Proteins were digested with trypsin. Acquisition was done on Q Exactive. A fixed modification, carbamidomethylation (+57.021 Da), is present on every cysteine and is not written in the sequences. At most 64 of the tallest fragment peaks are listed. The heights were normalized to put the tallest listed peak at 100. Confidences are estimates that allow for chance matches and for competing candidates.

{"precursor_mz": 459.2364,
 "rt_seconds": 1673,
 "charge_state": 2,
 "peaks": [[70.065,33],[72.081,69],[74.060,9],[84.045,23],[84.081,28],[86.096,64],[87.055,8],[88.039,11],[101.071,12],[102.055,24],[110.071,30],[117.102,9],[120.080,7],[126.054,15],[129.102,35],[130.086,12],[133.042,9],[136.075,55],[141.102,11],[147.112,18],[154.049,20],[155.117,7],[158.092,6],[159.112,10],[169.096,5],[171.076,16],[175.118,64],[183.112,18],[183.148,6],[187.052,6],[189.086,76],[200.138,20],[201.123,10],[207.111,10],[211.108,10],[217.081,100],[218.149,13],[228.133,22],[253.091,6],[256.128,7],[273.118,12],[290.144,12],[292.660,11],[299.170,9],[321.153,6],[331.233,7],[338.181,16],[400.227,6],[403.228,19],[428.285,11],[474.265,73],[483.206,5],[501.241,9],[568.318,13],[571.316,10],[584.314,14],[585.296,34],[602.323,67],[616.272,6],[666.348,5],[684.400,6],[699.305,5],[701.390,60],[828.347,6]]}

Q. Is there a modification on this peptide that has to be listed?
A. Nope.

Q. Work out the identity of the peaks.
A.
217.081  b2
189.086  a2
474.265  y4
72.081  imm V
602.323  y5
175.118  y1
86.096  imm L/I
701.390  y6
585.296  y5-NH3
102.055  imm E
84.045  imm E-H2O
228.133  int. VQ
200.138  int. VQ-CO
403.228  y3
584.314  y5-H2O
290.144  y2
101.071  imm Q
273.118  y2-NH3
88.039  imm D
292.660  y5-H2O^2+
299.170  int. VQA
158.092  y1-NH3

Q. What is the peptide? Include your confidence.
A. SEVQAIDR (secure, 99%)